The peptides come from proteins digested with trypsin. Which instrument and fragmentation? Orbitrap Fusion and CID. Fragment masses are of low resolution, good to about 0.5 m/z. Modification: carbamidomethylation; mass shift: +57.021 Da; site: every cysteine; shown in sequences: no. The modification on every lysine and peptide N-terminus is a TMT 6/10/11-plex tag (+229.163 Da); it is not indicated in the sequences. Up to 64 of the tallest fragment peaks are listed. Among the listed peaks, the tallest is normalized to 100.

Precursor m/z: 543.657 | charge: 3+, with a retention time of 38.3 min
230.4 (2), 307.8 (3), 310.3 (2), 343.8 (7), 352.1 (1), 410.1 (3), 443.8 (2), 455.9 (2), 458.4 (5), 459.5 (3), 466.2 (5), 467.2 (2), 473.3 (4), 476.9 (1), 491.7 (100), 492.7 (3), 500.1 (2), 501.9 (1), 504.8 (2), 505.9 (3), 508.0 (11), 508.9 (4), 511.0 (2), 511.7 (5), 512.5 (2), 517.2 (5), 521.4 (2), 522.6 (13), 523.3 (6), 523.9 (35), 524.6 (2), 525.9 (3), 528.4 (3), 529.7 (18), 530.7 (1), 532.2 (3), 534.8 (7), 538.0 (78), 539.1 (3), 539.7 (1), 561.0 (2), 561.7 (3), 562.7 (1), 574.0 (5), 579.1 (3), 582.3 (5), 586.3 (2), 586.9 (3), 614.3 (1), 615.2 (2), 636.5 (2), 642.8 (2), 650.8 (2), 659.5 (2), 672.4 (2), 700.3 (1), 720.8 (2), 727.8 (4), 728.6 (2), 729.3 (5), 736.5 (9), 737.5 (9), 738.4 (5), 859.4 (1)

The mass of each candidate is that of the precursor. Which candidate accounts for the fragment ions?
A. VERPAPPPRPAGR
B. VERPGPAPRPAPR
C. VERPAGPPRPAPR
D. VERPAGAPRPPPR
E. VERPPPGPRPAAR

The answer is VERPAGAPRPPPR, option D. Counting the matched b and y ions gives 9 for A, 9 for B, 9 for C, 11 for D and 9 for E.

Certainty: 0.98
Annotation: 458.4 b2, 466.2 y4, 467.2 y4+i, 508.0 y10(2+), 538.0 p-18(3+), 582.3 b9(2+)